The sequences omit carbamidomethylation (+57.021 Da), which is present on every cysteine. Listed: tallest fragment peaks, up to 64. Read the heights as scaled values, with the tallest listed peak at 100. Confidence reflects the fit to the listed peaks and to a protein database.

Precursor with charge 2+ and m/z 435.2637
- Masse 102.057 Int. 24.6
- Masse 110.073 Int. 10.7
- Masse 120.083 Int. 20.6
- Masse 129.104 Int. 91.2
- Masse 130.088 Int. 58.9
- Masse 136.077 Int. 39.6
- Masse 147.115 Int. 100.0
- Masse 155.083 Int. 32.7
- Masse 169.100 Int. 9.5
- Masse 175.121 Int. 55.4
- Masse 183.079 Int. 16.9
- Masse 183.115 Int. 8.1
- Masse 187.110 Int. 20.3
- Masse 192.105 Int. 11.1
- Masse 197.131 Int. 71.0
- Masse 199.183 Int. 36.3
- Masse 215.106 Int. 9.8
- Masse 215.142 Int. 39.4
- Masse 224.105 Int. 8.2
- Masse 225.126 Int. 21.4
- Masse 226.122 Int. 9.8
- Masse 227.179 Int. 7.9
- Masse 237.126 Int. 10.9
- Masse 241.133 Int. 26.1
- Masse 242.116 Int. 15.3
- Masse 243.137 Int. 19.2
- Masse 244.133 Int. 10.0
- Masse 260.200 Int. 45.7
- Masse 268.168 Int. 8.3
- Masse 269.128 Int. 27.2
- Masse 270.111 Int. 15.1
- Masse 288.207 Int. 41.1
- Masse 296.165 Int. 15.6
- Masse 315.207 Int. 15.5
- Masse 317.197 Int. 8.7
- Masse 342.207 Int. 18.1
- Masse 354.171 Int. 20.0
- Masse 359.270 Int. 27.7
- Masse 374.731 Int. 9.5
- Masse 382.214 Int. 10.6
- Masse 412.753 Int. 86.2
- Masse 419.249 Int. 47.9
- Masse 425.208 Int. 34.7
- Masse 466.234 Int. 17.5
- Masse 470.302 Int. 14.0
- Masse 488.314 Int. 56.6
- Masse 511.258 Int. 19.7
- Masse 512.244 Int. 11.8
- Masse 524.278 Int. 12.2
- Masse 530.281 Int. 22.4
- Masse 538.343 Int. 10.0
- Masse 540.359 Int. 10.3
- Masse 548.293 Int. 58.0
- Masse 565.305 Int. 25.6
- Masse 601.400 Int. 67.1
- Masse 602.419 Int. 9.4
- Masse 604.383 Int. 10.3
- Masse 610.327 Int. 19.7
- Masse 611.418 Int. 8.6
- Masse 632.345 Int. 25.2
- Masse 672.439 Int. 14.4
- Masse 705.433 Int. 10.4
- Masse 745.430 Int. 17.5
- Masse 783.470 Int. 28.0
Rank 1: NT[-18.0106]AIEVLK
Conf.: fairly confident, 90%
Formula: C39H68N10O12 | Error: +12.7 ppm | Bonds covered: 6 of 7 | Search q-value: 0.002 | Source protein: Small ribosomal subunit protein uS13 (rpsM, A0A2R7ZU74) | Residues: 28-35 | Neutral mass: 868.513 Da | Order not shown by the fragments: N1-T2
What each peak is:
* 147.115 = y1
* 260.200 = y2
* 359.270 = y3
* 488.314 = y4
* 601.400 = y5
* 672.439 = y6
* 269.128 = b3
* 382.214 = b4
* 511.258 = b5
* 610.327 = b6
* 129.104 = y1-H2O
* 130.088 = y1-NH3
* 470.302 = y4-H2O
* 241.133 = a3
* 268.168 = T[-18.0106]AI internal
* 342.207 = IEV internal
* 102.057 = Imm-E

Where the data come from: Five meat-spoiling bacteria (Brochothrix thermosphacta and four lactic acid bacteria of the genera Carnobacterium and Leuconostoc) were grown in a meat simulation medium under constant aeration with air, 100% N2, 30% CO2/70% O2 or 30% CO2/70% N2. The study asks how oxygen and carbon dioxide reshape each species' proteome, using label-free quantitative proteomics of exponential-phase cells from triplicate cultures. The digesting enzyme was trypsin. The peptide ions were fragmented by HCD; the mass spectrometer was Q Exactive HF-X.